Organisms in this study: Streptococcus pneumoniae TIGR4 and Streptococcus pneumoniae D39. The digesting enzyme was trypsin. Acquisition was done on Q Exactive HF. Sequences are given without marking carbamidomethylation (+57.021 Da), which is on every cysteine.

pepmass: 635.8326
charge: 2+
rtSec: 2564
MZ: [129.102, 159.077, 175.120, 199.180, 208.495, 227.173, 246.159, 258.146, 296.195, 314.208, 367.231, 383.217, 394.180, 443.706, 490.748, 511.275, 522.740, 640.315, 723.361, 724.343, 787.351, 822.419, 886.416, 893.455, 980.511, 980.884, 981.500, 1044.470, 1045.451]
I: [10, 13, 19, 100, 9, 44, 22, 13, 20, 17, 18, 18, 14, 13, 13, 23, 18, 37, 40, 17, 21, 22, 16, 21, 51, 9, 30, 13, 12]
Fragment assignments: y1 at 175.120, y2 at 246.159, y3 at 383.217, y4 at 511.275, y5 at 640.315, y6 at 787.351, y6^2 at 394.180, y7 at 886.416, y7^2 at 443.706, y9 at 1044.470, y9^2 at 522.740, b2 at 227.173, b3 at 314.208, y7-CH4SO at 822.419, y8-CH4SO at 893.455, y9-CH4SO^2 at 490.748, b3-H2O at 296.195, b4-H2O at 367.231, a2 at 199.180, int(SA) at 159.077, int(SAV) at 258.146
Likeliest peptide: LLSAVM[+15.9949]EQHAR
ID confidence: almost certain, 99%
Not ruled out: none
Modified residues: oxidation on M6 | Molecular formula: C53H91N17O17S | Monoisotopic mass: 1269.6500 Da | Error: +0.5 ppm | Intensity explained: 73% | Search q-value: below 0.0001 | Protein: Proline--tRNA ligase (proS, Q04MI4) | Protein positions: 485-495 | Neutral mass: 1269.651 Da | Residues whose order the peaks leave open: none